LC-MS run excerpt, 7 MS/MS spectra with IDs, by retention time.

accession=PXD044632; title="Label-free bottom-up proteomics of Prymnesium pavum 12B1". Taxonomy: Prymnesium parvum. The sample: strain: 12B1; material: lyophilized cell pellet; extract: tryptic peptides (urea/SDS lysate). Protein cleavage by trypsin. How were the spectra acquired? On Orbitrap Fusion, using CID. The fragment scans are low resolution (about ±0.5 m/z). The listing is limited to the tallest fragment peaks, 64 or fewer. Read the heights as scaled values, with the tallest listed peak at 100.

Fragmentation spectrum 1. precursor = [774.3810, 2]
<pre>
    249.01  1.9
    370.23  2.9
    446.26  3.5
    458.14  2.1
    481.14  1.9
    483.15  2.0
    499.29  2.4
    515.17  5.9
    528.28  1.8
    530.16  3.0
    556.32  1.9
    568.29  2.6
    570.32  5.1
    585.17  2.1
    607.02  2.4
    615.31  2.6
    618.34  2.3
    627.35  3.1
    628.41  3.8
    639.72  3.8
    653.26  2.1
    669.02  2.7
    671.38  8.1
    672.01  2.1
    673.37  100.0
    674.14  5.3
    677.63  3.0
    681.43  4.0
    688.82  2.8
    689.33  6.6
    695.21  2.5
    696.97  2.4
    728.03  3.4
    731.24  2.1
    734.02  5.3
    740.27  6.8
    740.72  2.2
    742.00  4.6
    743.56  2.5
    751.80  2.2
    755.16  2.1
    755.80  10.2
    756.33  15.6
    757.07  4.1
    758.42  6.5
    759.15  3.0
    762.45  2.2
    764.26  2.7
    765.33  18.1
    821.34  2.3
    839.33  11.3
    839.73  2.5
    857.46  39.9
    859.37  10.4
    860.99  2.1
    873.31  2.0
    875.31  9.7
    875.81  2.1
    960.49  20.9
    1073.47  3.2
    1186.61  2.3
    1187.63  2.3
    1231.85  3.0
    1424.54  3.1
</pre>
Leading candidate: ASSAASLTSVPTNDAR, probability 90%
Calculated monoisotopic mass: 1546.7587 Da; Species: Prymnesium parvum
Identified fragments: 370.23 = b5-H2O, 570.32 = b7-H2O, 671.38 = b8-H2O, 673.37 = y6, 689.33 = b8, 758.42 = b9-H2O, 765.33 = parent-H2O++, 857.46 = b10-H2O, 859.37 = y8, 875.31 = b10, 960.49 = y9, 1187.63 = b13

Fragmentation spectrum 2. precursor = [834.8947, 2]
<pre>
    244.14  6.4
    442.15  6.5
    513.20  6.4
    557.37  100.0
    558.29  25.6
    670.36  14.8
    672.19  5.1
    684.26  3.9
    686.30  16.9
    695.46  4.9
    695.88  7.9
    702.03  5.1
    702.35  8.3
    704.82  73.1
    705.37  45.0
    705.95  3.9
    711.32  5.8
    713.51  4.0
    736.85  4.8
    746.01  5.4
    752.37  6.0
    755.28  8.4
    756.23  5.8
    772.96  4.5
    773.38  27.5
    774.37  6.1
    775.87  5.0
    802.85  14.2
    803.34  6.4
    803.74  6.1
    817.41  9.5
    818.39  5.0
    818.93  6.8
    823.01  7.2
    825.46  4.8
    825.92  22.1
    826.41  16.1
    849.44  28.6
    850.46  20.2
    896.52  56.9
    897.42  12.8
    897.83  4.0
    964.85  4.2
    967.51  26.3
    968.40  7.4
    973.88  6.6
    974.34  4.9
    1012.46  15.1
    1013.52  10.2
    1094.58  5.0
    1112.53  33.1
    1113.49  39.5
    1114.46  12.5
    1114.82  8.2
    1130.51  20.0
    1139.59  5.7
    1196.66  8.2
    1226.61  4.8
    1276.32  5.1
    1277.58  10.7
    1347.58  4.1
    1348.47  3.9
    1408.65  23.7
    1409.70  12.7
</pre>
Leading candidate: M[Oxidation]LPDGGDAPELPEGVR, probability 90%
Calculated monoisotopic mass: 1667.7825 Da; Species: Prymnesium parvum
Identified fragments: 244.14 = b2-NH3, 513.20 = b5-NH3, 557.37 = y5, 558.29 = y5 M+1, 670.36 = y6, 684.26 = b7-H2O, 695.88 = y14-H2O++, 702.35 = b7, 704.82 = y14++, 752.37 = y15-H2O++, 755.28 = b8-H2O, 773.38 = b8, 774.37 = b8 M+1, 825.92 = parent-H2O++, 896.52 = y8, 897.42 = y8 M+1, 967.51 = y9, 968.40 = y9 M+1, 1094.58 = b11-H2O, 1112.53 = b11, 1139.59 = y11, 1196.66 = y12, 1408.65 = y14, 1409.70 = y14 M+1

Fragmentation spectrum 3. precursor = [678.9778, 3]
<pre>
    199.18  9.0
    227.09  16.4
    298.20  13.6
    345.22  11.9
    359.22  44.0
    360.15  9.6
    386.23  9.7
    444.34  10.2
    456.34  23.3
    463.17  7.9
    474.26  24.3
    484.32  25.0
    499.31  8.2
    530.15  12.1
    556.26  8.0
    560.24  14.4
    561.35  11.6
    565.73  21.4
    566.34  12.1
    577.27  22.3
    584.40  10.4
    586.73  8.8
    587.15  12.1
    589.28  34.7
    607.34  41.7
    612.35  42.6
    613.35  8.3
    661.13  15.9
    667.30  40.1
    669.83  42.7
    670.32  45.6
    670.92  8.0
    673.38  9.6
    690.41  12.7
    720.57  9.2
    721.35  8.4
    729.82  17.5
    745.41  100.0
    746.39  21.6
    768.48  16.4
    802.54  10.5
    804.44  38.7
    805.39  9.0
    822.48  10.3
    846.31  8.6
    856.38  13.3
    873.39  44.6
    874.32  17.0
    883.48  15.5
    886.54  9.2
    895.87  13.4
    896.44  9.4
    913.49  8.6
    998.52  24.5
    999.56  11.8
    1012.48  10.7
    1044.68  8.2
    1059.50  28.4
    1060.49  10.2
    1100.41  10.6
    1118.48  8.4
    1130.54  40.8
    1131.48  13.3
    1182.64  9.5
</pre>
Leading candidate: LDEDNEETATLNLNAMNK, probability 90%
Calculated monoisotopic mass: 2033.9212 Da; Species: Prymnesium parvum
Identified fragments: 463.17 = y4, 577.27 = y5, 587.15 = b5, 607.34 = b11-H2O++, 690.41 = y6, 729.82 = b13++, 804.44 = y7, 805.39 = y7 M+1, 822.48 = b15++, 1100.41 = b10-H2O, 1118.48 = b10

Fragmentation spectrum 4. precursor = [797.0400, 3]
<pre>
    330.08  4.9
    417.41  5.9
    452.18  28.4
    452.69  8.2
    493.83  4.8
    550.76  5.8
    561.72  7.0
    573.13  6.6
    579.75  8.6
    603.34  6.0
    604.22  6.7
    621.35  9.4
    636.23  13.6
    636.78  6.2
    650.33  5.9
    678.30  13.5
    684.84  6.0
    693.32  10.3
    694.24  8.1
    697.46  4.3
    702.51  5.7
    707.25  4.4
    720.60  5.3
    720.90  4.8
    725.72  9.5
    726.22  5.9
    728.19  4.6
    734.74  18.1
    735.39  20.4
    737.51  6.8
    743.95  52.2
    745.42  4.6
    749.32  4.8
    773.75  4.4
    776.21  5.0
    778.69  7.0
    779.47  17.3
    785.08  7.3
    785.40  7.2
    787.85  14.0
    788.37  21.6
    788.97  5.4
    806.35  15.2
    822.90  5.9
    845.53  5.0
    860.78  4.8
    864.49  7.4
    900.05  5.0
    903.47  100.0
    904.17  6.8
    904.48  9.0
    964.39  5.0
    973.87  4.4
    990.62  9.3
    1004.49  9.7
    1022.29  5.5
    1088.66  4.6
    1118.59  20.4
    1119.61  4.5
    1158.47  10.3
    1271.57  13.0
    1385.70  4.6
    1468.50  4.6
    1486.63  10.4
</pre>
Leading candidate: C[Carbamidomethyl]GGSTQPYHAVINTPGAGWM[Oxidation]IR, probability 90%
Calculated monoisotopic mass: 2388.1103 Da; Species: Prymnesium parvum
Identified fragments: 452.18 = y8++, 573.13 = b6-H2O, 579.75 = b11++, 603.34 = y4-H2O, 621.35 = y4, 636.23 = b12++, 678.30 = y5, 693.32 = b13++, 734.74 = b14-H2O++, 743.95 = b14++, 749.32 = y6, 788.37 = y7-H2O, 806.35 = y7, 900.05 = y16++, 903.47 = y8, 1004.49 = y9, 1118.59 = y10, 1119.61 = y10 M+1, 1158.47 = b11, 1271.57 = b12, 1385.70 = b13, 1486.63 = b14

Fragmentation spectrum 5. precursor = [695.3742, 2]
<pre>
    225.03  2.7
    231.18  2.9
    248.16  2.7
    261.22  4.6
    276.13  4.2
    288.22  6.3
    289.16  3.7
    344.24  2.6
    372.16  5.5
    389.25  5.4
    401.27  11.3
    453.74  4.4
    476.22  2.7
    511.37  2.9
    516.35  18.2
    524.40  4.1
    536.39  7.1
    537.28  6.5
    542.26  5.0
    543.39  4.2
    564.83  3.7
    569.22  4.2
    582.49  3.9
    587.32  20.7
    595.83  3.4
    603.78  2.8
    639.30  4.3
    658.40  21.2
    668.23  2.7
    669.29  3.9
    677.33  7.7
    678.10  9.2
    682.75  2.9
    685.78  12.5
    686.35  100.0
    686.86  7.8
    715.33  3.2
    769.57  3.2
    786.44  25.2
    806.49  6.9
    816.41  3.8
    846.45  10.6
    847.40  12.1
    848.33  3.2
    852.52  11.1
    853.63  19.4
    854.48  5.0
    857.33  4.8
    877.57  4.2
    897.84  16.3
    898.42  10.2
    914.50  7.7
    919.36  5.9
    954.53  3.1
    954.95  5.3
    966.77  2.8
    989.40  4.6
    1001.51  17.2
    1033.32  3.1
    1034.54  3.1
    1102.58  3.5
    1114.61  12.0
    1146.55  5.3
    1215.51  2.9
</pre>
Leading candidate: QFLSQQAADIIR, probability 99%
Calculated monoisotopic mass: 1388.7412 Da; Species: Prymnesium parvum
Identified fragments: 248.16 = a2, 276.13 = b2, 288.22 = y2, 372.16 = b3-NH3, 389.25 = b3, 401.27 = y3, 476.22 = b4, 516.35 = y4, 587.32 = y5 or b5-NH3, 658.40 = y6, 686.35 = parent-H2O++, 715.33 = b6-NH3, 786.44 = y7, 846.45 = a8, 857.33 = b8-NH3, 914.50 = y8, 989.40 = b9, 1001.51 = y9, 1102.58 = b10, 1114.61 = y10, 1215.51 = b11

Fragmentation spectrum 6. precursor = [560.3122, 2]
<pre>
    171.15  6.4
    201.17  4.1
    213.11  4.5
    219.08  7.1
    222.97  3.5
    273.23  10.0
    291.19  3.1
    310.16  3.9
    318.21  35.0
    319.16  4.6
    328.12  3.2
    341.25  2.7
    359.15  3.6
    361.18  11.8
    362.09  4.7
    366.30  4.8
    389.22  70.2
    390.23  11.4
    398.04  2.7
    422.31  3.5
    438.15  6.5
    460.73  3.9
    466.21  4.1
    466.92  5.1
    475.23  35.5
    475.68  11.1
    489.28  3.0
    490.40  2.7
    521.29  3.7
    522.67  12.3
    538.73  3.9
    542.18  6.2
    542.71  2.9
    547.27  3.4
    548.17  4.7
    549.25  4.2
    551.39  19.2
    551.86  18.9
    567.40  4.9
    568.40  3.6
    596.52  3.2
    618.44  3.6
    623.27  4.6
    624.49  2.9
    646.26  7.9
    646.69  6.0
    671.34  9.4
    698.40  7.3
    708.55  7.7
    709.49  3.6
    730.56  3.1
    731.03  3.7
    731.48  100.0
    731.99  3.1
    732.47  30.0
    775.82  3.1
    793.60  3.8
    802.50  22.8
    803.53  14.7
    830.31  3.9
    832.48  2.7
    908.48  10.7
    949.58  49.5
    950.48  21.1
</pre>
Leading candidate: GIFAPLVMGSK, probability 99%
Calculated monoisotopic mass: 1118.6158 Da; Species: Prymnesium parvum
Identified fragments: 171.15 = b2, 273.23 = y3-H2O, 291.19 = y3, 318.21 = b3, 361.18 = a4, 389.22 = b4, 390.23 = b4 M+1, 422.31 = y4, 475.23 = y9++, 521.29 = y5, 551.39 = parent-H2O++, 698.40 = b7, 731.48 = y7, 802.50 = y8, 803.53 = y8 M+1, 949.58 = y9, 950.48 = y9 M+1

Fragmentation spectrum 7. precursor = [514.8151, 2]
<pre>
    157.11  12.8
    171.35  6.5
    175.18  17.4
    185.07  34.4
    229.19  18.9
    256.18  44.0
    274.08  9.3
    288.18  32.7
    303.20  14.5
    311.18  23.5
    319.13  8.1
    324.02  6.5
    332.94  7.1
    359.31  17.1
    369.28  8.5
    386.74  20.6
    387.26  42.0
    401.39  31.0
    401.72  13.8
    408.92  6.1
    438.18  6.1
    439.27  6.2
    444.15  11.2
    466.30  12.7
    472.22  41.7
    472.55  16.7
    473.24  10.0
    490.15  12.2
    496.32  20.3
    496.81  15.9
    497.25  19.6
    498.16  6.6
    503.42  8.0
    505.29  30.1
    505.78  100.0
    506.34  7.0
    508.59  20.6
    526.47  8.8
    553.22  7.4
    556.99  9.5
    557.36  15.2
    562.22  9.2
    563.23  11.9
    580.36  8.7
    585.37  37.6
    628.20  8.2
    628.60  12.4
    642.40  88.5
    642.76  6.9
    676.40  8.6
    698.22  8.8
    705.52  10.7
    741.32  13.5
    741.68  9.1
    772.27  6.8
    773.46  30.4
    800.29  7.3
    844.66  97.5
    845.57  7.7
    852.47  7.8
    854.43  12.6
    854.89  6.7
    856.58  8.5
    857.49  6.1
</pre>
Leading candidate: LAAMGLALLR, probability 99%
Calculated monoisotopic mass: 1027.6212 Da; Species: Prymnesium parvum
Identified fragments: 157.11 = a2 or y1-H2O, 175.18 = y1, 185.07 = b2, 256.18 = b3, 288.18 = y2, 359.31 = a4, 369.28 = b4-H2O, 387.26 = b4, 401.39 = y3, 444.15 = b5, 472.22 = y4, 505.78 = parent-H2O++, 557.36 = b6, 585.37 = y5, 628.20 = b7, 642.40 = y6, 741.32 = b8, 773.46 = y7, 844.66 = y8, 845.57 = y8 M+1, 854.43 = b9